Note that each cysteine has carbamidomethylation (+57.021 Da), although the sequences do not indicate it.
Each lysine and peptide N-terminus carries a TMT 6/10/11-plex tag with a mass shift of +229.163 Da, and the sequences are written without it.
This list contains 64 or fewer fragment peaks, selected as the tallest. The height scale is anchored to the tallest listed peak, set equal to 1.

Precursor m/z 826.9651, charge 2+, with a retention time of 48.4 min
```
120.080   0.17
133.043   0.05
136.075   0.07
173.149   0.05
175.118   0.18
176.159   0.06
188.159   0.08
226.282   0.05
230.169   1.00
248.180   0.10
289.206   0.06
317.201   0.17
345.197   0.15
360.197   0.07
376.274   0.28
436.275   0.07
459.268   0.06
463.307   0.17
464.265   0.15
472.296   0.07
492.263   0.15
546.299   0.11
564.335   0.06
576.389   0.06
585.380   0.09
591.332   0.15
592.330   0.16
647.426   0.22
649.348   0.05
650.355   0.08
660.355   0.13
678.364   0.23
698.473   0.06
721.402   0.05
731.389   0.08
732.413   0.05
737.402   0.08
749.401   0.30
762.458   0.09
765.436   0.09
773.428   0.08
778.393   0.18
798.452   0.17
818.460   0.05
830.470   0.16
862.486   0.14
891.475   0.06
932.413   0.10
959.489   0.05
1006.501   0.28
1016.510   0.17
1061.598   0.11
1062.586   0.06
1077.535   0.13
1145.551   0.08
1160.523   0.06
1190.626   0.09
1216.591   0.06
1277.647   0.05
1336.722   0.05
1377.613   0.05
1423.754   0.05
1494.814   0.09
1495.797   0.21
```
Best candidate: SFQGEIDALSK
Conf.: 99%
Lower-ranked matches: none found
Cleavages seen: 10 of 10; Protein match: Homeobox protein cut-like 1 (CUX1, P39880); Taxon: Homo sapiens; Measured neutral mass: 1651.916 Da; Order not shown by the fragments: none
Interpreted peaks:
```
120.080   0.17 <imm. F>
133.043   0.05 <unassigned>
136.075   0.07 <unassigned>
173.149   0.05 <unassigned>
175.118   0.18 <unassigned>
176.159   0.06 <unassigned>
188.159   0.08 <unassigned>
226.282   0.05 <unassigned>
230.169   1.00 <cleaved tag>
248.180   0.10 <unassigned>
289.206   0.06 <a_1>
317.201   0.17 <b_1>
345.197   0.15 <unassigned>
360.197   0.07 <unassigned>
376.274   0.28 <y_1>
436.275   0.07 <a_2>
459.268   0.06 <unassigned>
463.307   0.17 <y_2>
464.265   0.15 <b_2>
472.296   0.07 <unassigned>
492.263   0.15 <unassigned>
546.299   0.11 <unassigned>
564.335   0.06 <a_3>
576.389   0.06 <y_3>
585.380   0.09 <unassigned>
591.332   0.15 <unassigned>
592.330   0.16 <b_3>
647.426   0.22 <y_4>
649.348   0.05 <b_4>
650.355   0.08 <unassigned>
660.355   0.13 <y_10-NH3++>
678.364   0.23 <unassigned>
698.473   0.06 <unassigned>
721.402   0.05 <unassigned>
731.389   0.08 <unassigned>
732.413   0.05 <unassigned>
737.402   0.08 <unassigned>
749.401   0.30 <unassigned>
762.458   0.09 <y_5>
765.436   0.09 <unassigned>
773.428   0.08 <unassigned>
778.393   0.18 <b_5>
798.452   0.17 <unassigned>
818.460   0.05 <parent-NH3++>
830.470   0.16 <unassigned>
862.486   0.14 <unassigned>
891.475   0.06 <b_6>
932.413   0.10 <unassigned>
959.489   0.05 <unassigned>
1006.501   0.28 <b_7>
1016.510   0.17 <unassigned>
1061.598   0.11 <y_8>
1062.586   0.06 <unassigned>
1077.535   0.13 <b_8>
1145.551   0.08 <unassigned>
1160.523   0.06 <unassigned>
1190.626   0.09 <b_9>
1216.591   0.06 <unassigned>
1277.647   0.05 <b_10>
1336.722   0.05 <y_10>
1377.613   0.05 <unassigned>
1423.754   0.05 <unassigned>
1494.814   0.09 <unassigned>
1495.797   0.21 <unassigned>
```

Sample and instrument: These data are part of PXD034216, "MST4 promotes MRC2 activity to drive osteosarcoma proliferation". Sample source (organism): Homo sapiens. Recorded for this sample: strain: SaOS-2; material: osteosarcoma cells; tmt mix: MST4 overexpression and empty vector control, three replicates each. The digestion used trypsin. The peptide ions were fragmented by HCD; the mass spectrometer was Orbitrap Fusion.